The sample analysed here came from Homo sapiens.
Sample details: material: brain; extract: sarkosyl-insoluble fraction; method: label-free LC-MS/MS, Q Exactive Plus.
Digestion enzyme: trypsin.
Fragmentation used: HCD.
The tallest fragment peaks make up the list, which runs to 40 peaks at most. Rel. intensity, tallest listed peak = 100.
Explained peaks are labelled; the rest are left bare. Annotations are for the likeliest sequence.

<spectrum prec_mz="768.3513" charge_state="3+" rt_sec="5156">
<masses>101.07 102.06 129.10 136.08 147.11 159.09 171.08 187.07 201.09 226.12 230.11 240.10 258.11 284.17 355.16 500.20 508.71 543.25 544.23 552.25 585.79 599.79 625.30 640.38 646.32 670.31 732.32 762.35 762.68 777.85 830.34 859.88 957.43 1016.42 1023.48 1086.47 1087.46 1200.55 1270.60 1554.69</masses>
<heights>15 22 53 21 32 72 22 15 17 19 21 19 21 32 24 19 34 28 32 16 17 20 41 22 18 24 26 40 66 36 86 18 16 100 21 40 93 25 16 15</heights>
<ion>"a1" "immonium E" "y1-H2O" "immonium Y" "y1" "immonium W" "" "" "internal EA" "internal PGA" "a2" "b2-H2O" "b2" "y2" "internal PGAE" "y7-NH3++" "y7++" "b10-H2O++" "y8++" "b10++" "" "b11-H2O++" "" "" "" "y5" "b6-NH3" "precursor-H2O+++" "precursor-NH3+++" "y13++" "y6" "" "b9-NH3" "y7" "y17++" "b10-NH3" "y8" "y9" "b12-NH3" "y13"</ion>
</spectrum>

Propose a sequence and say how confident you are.
QEAEKYPGAELAWC(cam)QEEHK
ID confidence: 0.99
Could also be: -

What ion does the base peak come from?
Assignment for m/z 1016.42: y7, i.e. the last 7 residues (WCQEEHK), charge 1+.

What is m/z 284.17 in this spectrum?
The peak at m/z 284.17 belongs to y2, i.e. the last 2 residues (HK), charge 1+.

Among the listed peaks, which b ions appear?
b2 and b10.